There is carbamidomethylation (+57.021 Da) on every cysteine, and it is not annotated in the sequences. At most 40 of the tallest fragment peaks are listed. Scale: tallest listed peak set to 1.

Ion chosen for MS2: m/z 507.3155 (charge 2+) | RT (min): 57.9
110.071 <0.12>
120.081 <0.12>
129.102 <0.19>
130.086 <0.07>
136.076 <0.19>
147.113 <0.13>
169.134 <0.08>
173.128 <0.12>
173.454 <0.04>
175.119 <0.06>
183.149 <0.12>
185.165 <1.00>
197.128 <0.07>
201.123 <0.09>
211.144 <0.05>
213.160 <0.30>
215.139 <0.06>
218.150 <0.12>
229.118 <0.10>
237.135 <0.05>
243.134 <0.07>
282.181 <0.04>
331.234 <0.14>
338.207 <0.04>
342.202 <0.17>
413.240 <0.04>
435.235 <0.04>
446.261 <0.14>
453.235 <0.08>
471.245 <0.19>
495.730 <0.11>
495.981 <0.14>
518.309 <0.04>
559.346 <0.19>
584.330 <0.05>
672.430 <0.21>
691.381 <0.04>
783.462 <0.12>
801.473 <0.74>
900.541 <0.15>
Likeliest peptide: LVEILDIAK
Est. probability: 0.99
Molecular formula: C47H84N10O14
Error: -0.4 ppm
Share of listed intensity explained: 73%
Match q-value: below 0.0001
Protein: DUF4209 domain-containing protein (SMUL_0516, A0AA86AJP3)
Protein positions: 193-201
Measured neutral mass: 1012.616 Da
Order taken from the database: none
Annotation: 147.113 -> y1, 218.150 -> y2, 331.234 -> y3, 446.261 -> y4, 559.346 -> y5, 672.430 -> y6, 801.473 -> y7, 900.541 -> y8, 213.160 -> b2, 342.202 -> b3, 129.102 -> y1-H2O, 130.086 -> y1-NH3, 201.123 -> y2-NH3, 783.462 -> y7-H2O, 185.165 -> a2, 215.139 -> int(EI-CO), 229.118 -> int(VE), 243.134 -> int(EI), 413.240 -> int(LDIA), 471.245 -> int(EILD)

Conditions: The study covers Sulfurospirillum multivorans and Sulfurospirillum cavolei NBRC 109482. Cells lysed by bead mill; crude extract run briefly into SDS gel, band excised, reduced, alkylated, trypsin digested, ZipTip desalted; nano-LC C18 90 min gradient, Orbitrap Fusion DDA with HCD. Recorded for this sample: material: cells; extract: crude extract, short SDS gel cleanup. Proteolytic enzyme: trypsin. Instrument = Orbitrap Fusion; fragmentation = HCD.